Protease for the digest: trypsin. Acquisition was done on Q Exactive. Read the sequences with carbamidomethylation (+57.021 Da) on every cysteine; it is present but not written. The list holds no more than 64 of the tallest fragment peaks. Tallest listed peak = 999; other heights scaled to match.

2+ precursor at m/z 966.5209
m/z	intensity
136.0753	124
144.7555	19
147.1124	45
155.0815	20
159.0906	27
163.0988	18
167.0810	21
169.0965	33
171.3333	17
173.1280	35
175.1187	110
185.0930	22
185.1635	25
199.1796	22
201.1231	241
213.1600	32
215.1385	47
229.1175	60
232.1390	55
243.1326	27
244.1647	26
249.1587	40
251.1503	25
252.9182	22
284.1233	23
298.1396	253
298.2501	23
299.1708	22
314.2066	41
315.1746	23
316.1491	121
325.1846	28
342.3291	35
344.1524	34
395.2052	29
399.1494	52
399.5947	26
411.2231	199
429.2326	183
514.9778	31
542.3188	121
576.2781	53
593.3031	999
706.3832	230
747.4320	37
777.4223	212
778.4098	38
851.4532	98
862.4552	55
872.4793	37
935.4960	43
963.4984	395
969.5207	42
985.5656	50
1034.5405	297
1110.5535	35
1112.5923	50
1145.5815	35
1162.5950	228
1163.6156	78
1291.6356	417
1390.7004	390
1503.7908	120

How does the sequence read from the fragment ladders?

Neutral mass 1931.027 Da (precursor m/z 966.5209, 2+).

In the y series, reading runs from the C-terminus and begins at water plus a proton (19.018):
y1 175.1187: +156.1009 = R
y2 232.1390: +57.0203 = G
y3 395.2052: +163.0662 = Y
y5 593.3031: +198.0979 = a mass that would fit P + T
y6 706.3832: +113.0801 = L/I
y7 777.4223: +71.0391 = A
y8 963.4984: +186.0761 = W
y9 1034.5405: +71.0421 = A
y10 1162.5950: +128.0545 = Q
y11 1291.6356: +129.0406 = E
y12 1390.7004: +99.0648 = V
y13 1503.7908: +113.0904 = L/I
Mass difference, last y ion to MH+: 428.24 = residues not identified by this step

b series, N-terminal residue first, counted from a proton (1.007):
b2 229.1175: +228.1102 = a mass that would fit D + L/I, or E + V, or M + P
b3 316.1491: +87.0316 = S
b4 429.2326: +113.0835 = L/I
b5 542.3188: +113.0862 = L/I
b(n) 969.5207: +427.2019 = residues not identified by this step

Together the steps give <gap 228.1102>SLLVEQAWAL<gap 198.0979>YGR, with each open stretch written as its mass. L stands for leucine or isoleucine, which have the same mass.

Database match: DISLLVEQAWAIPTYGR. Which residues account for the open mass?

228.1102: DI, 228.111 by calculation
198.0979: PT, 198.100 by calculation
Peptide mass: 1931.015 Da (calculated).

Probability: 90%
Ion assignments:
y1: 175.1187
y2: 232.1390
y3: 395.2052
y5: 593.3031
y6: 706.3832
y7: 777.4223
y8: 963.4984
y9: 1034.5405
y10: 1162.5950
y11: 1291.6356
y12: 1390.7004
y13: 1503.7908
b2: 229.1175
b3: 316.1491
b4: 429.2326
b5: 542.3188
b9: 969.5207
y5-17: 576.2781
y10-17: 1145.5815
b3-18: 298.1396
b4-18: 411.2231
a2: 201.1231
internal LV-28: 185.1635
internal LV: 213.1600
internal ISL: 314.2066
Y immonium: 136.0753
W immonium: 159.0906